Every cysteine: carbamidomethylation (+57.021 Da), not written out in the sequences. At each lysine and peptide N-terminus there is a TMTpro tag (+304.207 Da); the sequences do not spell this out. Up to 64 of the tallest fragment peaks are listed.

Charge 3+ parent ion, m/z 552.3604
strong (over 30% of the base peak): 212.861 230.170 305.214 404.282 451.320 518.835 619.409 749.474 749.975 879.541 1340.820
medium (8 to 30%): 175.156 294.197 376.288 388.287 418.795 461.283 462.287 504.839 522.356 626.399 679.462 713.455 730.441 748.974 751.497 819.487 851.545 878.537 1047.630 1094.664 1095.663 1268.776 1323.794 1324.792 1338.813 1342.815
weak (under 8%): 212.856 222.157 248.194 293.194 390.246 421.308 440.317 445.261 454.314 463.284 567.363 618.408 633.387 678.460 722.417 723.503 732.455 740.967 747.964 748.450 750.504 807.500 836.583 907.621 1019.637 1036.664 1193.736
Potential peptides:
1. VKAEPAK | 99%
Precursor mass error: -0.3 ppm | Share of listed intensity explained: 38% | Bond coverage: 6 of 6 | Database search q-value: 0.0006 | Neutral mass: 1654.059 Da | Stretches of unproven order: none
Assigned peaks: {"305.214": "tag ion", "376.288": "a1", "404.282": "b1", "418.795": "b2^2", "451.320": "y1", "454.314": "b3^2", "518.835": "b4^2", "522.356": "y2", "567.363": "b5^2", "619.409": "y3", "626.399": "y6^2", "633.387": "internal KAE", "730.441": "y4-H2O", "748.450": "y4", "819.487": "y5", "836.583": "b2", "907.621": "b3", "1019.637": "b4-NH3", "1036.664": "b4"}

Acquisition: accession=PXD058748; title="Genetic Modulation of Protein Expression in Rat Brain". Organism(s): Rattus norvegicus. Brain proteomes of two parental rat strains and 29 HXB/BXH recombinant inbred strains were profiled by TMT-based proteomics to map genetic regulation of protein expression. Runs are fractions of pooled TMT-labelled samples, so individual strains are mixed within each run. Conditions of this sample: material: whole brain. The digesting enzyme was trypsin. Which instrument and fragmentation? Orbitrap Fusion and HCD.